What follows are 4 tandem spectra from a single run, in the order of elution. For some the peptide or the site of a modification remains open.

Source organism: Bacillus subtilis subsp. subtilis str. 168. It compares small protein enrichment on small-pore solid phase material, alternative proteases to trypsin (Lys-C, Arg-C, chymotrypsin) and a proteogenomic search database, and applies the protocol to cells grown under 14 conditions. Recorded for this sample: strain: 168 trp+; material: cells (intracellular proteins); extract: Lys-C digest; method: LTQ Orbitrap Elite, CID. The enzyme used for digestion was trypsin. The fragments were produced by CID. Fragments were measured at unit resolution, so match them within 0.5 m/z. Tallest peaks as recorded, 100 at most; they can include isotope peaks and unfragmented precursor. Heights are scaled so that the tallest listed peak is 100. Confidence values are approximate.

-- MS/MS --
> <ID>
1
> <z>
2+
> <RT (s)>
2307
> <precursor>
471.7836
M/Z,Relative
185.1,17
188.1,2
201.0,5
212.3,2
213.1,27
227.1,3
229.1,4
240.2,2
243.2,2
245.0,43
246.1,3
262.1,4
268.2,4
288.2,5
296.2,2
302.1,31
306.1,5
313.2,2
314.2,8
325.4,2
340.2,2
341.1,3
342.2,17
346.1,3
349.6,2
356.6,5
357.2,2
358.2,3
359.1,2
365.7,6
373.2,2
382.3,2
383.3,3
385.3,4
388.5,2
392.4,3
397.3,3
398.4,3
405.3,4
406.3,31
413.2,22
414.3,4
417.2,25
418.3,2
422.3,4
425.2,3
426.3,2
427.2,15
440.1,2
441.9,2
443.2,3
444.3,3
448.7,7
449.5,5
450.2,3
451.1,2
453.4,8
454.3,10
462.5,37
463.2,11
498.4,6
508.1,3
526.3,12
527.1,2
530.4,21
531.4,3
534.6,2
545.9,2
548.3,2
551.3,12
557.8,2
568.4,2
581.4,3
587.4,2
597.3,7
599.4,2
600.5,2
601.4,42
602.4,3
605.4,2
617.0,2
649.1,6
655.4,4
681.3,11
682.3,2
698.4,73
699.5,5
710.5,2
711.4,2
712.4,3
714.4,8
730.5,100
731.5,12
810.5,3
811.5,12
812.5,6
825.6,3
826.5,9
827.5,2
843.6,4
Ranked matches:
  VLEAIERL - 99%
Mods: none
Precursor mass error: -2.1 ppm
Species: Bacillus subtilis
Residues whose order the peaks leave open: none
Marked peaks: 730.5 y6, 601.4 y5, 462.5 prec-H2O^2, 406.3 b7^2, 213.1 b2, 417.2 y3, 413.2 b4, 530.4 y4, 185.1 a2, 342.2 b3, 811.5 b7, 731.5 y6 iso1, 526.3 b5, 826.5 y7-NH3, 314.2 a3, 812.5 b7 iso1, 288.2 y2, 414.3 b4 iso1, 843.6 y7, 655.4 b6, 712.4 y6-H2O, 602.4 y5 iso1, 825.6 y7-H2O, 531.4 y4 iso1, 827.5 y7-NH3 iso1, 418.3 y3 iso1

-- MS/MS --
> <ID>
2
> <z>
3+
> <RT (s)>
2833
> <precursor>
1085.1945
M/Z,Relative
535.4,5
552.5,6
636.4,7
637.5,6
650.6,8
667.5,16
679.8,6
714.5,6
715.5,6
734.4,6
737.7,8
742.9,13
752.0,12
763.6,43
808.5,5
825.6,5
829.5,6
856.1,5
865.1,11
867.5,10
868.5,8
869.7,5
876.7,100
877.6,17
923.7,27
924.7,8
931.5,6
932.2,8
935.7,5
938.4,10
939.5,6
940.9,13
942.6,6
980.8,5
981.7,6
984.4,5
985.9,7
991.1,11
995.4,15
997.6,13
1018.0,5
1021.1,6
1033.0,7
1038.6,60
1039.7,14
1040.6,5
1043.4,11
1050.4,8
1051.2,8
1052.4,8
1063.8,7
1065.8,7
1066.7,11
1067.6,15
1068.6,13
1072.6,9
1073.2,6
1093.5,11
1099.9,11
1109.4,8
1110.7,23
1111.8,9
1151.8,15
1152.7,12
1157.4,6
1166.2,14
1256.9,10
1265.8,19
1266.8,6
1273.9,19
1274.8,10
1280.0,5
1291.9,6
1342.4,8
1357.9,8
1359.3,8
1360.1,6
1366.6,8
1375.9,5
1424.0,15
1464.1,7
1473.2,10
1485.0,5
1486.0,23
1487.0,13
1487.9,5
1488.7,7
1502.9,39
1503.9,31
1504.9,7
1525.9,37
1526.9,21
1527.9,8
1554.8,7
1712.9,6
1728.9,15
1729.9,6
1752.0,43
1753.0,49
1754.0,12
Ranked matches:
  QRGPIDGSWIYTQPEPYNIN(+0.98)GETVQVYK - 98%
Mods: deamidation on N20
Precursor mass error: -3.4 ppm
Species: Bacillus subtilis
Residues whose order the peaks leave open: Q1-I5, G7-W9, P14-E15, P16-Y17, G21-E22, Q25-V26, Y27-K28
Marked peaks: 876.7 y15^2, 1038.6 y9, 1753.0 y15 iso1, 1752.0 y15, 763.6 y13^2, 1502.9 b13, 1525.9 y13, 1503.9 b13 iso1, 923.7 y8, 1110.7 b10, 1526.9 y13 iso1, 1265.8 y11, 1273.9 b11, 667.5 b6, 1151.8 y10, 1728.9 b15, 995.4 b17^2, 1166.2 b20^2, 1039.7 y9 iso1, 997.6 b9, 940.9 y16^2, 752.0 b13^2, 1152.7 y10 iso1, 865.1 b15^2, 1099.9 b19-H2O^2, 991.1 y17^2, 1256.9 y21-H2O^2 or b11-NH3, 1274.8 b11 iso1, 1473.2 b26^2, 1072.6 y18^2, 1111.8 b10 iso1, 1052.4 b18^2, 737.7 y6, 1359.3 b24^2, 924.7 y8 iso1, 1357.9 b12-NH3, 636.4 y5, 1729.9 b15 iso1, 1266.8 y11 iso1, 552.5 b5, 535.4 b5-NH3, 856.1 b15-H2O^2

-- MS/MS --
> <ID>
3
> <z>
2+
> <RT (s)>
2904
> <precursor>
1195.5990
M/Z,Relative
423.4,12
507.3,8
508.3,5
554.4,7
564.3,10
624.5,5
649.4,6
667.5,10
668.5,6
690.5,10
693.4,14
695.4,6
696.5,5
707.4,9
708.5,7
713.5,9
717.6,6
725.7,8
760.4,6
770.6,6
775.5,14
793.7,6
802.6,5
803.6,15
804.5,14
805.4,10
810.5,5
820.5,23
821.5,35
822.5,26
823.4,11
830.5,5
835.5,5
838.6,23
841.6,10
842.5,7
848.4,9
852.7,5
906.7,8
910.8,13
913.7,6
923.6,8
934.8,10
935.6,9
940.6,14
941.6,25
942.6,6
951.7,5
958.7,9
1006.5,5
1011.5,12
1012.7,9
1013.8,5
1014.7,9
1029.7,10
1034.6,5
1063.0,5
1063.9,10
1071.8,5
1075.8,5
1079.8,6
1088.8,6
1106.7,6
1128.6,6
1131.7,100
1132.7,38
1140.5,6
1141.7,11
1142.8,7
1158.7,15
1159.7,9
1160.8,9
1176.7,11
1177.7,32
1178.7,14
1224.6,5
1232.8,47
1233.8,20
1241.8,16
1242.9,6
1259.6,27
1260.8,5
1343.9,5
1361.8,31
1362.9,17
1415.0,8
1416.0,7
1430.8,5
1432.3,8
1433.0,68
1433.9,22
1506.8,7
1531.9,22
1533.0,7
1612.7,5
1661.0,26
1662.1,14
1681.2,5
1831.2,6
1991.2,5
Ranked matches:
  TLNAC(+57.02)GIEVAETPSVM(+57.02)GETLIK - 35%
  TLNAC(+57.02)GIEVAETPSVMGE(+57.02)TLIK - 35%
Marked peaks (first sequence): 1131.7 y10, 1433.0 y13, 1232.8 y11, 1132.7 y10 iso1, 1361.8 y12, 1259.6 b12, 1661.0 y15, 941.6 b9-NH3, 1433.9 y13 iso1, 1531.9 y14, 1233.8 y11 iso1, 1362.9 y12 iso1, 1158.7 b11, 1662.1 y15 iso1, 940.6 b9-H2O, 1011.5 b10-H2O, 1141.7 b11-NH3, 1029.7 b10, 841.6 b8-H2O, 1159.7 b11 iso1, 713.5 b7-NH3, 958.7 b9, 1415.0 y13-H2O, 1142.8 b11-NH3 iso1, 1533.0 y14 iso1, 1416.0 y13-H2O iso1, 1088.8 y20^2, 942.6 b9-NH3 iso1, 1831.2 y17, 1034.6 y9, 1991.2 y18, 1260.8 b12 iso1, 1343.9 y12-H2O, 830.5 y7-H2O

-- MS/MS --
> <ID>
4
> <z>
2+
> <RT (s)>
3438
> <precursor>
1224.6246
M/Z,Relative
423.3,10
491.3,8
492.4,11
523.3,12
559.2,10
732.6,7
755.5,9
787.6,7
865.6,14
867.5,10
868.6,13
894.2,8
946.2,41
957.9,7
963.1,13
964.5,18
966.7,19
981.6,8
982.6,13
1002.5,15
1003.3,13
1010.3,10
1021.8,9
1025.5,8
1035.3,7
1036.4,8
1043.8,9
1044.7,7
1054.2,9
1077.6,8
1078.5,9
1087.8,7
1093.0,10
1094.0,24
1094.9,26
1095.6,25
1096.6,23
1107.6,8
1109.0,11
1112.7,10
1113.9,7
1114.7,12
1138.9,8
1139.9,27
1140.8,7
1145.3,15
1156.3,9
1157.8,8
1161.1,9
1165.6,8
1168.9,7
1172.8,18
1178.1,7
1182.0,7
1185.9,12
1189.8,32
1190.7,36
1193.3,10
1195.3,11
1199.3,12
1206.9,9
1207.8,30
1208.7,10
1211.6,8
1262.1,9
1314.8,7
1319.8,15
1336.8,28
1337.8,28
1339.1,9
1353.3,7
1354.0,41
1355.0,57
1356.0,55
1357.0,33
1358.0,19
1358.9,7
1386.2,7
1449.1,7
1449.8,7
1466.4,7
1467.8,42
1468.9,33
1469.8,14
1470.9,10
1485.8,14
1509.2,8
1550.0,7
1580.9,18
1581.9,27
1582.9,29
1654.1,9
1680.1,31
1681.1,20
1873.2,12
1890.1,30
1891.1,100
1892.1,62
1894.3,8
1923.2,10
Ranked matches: none found